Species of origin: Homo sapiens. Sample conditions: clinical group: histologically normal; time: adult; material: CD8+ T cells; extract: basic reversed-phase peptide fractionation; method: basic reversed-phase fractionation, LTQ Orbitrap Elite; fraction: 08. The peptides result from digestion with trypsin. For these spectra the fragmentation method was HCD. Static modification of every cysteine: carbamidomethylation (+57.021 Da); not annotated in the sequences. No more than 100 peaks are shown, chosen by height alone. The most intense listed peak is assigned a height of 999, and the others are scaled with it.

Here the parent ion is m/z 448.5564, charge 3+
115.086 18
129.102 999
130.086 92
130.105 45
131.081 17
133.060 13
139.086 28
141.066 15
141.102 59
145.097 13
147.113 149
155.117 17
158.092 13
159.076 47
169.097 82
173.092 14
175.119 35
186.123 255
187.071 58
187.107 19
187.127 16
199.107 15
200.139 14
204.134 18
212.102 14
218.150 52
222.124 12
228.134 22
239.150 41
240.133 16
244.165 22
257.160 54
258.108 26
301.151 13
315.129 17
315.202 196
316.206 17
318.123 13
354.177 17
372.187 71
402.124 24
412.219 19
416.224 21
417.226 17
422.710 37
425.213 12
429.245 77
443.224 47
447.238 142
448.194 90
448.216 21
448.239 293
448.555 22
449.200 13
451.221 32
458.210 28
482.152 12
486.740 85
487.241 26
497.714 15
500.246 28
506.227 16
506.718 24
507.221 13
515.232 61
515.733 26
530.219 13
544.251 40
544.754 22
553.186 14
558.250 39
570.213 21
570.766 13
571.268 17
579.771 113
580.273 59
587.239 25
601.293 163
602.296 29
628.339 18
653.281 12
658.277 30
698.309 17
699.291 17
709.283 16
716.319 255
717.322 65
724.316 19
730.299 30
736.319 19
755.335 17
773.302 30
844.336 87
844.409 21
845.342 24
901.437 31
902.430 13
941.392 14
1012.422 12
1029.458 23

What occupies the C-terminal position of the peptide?
Lysine, written K.

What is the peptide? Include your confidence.
GKADAGKDGN(+0.98)NPAK [98%]

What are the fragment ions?
129.102 is y1-18 | 186.123 is b2 | 716.319 is y7 | 315.202 is y3 | 601.293 is y6 | 147.113 is y1 | 579.771 is y12^2 | 130.086 is y1-17 | 486.740 is y10^2 | 169.097 is b2-17 | 429.245 is y4 | 372.187 is b4 | 717.322 is y7 M+1 | 515.232 is b11^2 | 580.273 is y12^2 M+1 | 187.071 is int. AD | 257.160 is b3 | 218.150 is y2 | 159.076 is int. AD-28 | 443.224 is b5 | 130.105 is y1-18 M+1 | 239.150 is b3-18 | 544.251 is y11^2 | 422.710 is y8^2 | 451.221 is y9^2 | 901.437 is y9 | 602.296 is y6 M+1 | 458.210 is b10^2 | 500.246 is b6 | 487.241 is y10^2 M+1 | 515.733 is b11^2 M+1 | 258.108 is int. ADA | 506.718 is b11-17^2 | 402.124 is int. DGN(+0.98)N | 1029.458 is b11 | 544.754 is y11^2 M+1 | 448.555 is precursor^3 | 844.409 is y8 | 412.219 is y4-17 | 628.339 is b7 | 316.206 is y3 M+1 | 699.291 is y7-17 | 315.129 is int. ADAG | 698.309 is y7-18 | 354.177 is b4-18 | 571.268 is y12-18^2 M+1 | 187.127 is b2 M+1 | 240.133 is b3-17 | 506.227 is b11-18^2 | 212.102 is int. NP | 200.139 is y2-18 | 507.221 is b11-17^2 M+1 | 301.151 is y6^2 | 570.766 is y12-18^2 | 1012.422 is b11-17 | 425.213 is b5-18

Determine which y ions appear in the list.
y1, y2, y3, y4, y6, y7, y8, y9, y10, y11 and y12.